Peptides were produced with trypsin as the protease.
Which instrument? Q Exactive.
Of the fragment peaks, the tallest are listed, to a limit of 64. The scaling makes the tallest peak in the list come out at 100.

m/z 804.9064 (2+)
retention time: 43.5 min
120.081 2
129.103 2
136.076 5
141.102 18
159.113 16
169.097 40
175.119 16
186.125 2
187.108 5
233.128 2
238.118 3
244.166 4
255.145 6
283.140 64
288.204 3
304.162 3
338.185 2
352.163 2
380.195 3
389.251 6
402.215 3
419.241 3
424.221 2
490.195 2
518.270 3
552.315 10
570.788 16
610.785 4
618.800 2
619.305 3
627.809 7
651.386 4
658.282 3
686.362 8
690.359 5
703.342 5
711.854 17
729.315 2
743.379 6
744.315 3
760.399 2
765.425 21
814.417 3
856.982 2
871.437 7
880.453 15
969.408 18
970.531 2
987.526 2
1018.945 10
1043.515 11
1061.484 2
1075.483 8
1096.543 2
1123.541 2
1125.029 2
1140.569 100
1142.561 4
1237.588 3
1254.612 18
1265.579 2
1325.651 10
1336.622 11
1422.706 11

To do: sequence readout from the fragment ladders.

The precursor sits at m/z 804.9064 with charge 2+, so the neutral mass is 1607.798 Da.

y fragments, read from the C-terminus, starting with one water and one proton (19.018):
y1 175.119: +156.101 = R
y2 288.204: +113.085 = L/I
y3 389.251: +101.047 = T
y4 552.315: +163.064 = Y
y5 651.386: +99.071 = V
y6 765.425: +114.039 = N
y7 880.453: +115.028 = D
y8 1043.515: +163.062 = Y
y9 1140.569: +97.054 = P
y10 1254.612: +114.043 = N
y11 1325.651: +71.039 = A
y12 1422.706: +97.055 = P
Remaining mass between the last y ion and MH+: 186.10 = possibly S + V (order not shown)

From these steps alone: <gap 186.10>PANPYDNVYTLR. L stands for leucine or isoleucine, which have the same mass.

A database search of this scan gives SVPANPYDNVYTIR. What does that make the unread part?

SV weighs 186.100, for the gap of 186.10.
The whole peptide comes to 1607.794 Da, against 1607.798 measured.

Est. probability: 0.99
Annotated peaks:
m/z 1140.57: y9
m/z 283.14: int PAN
m/z 169.10: b2-H2O
m/z 765.43: y6
m/z 1254.61: y10
m/z 711.85: y12++
m/z 159.11: a2
m/z 570.79: y9++
m/z 175.12: y1
m/z 880.45: y7
m/z 1422.71: y12
m/z 1043.52: y8
m/z 552.32: y4
m/z 1325.65: y11
m/z 627.81: y10++
m/z 389.25: y3
m/z 703.34: y12-NH3++
m/z 136.08: Y immonium
m/z 187.11: b2
m/z 651.39: y5
m/z 619.31: y10-H2O++ isotope
m/z 658.28: int PANPYD
m/z 288.20: y2
m/z 380.20: int PANP
m/z 1237.59: y10-NH3
m/z 618.80: y10-H2O++
m/z 1123.54: y9-NH3
m/z 490.20: int NPYD